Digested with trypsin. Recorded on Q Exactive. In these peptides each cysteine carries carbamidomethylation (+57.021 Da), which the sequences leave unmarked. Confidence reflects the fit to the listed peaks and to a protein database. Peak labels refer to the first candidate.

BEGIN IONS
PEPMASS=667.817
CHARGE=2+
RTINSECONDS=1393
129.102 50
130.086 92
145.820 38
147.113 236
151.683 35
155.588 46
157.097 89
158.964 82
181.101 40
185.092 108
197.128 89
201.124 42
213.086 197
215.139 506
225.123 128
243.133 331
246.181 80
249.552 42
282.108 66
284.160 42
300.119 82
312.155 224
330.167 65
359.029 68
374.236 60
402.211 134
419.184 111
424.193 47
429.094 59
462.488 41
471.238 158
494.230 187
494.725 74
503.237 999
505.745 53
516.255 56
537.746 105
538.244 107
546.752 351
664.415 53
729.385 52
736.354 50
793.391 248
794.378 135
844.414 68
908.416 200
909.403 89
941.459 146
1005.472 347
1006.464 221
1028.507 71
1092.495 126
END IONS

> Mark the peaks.
y1-H2O 129.102, y1-NH3 130.086, y1 147.113, internal-SP-CO 157.097, internal-SP 185.092, internal-LS 201.124, internal-PD 213.086, a2 215.139, b2-H2O 225.123, b2 243.133, y2 246.181, internal-SPD-H2O 282.108, internal-SPD 300.119, b3-H2O 312.155, b3 330.167, y3 374.236, y9-CH4SO(2+) 471.238, y9-H2O(2+) 494.230, y9-NH3(2+) 494.725, y9(2+) 503.237, y10-H2O(2+) 537.746, y10-NH3(2+) 538.244, y10(2+) 546.752, y7-CH4SO 729.385, y6 736.354, y7 793.391, y8-CH4SO 844.414, y8 908.416, y9 1005.472, y10 1092.495

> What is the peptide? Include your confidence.
ELSPDGTM[+15.9949]NQVK
Conf.: 0.99

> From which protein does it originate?
Apolipoprotein D (Apod, P51910), residues 80 to 91.

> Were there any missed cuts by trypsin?
None present.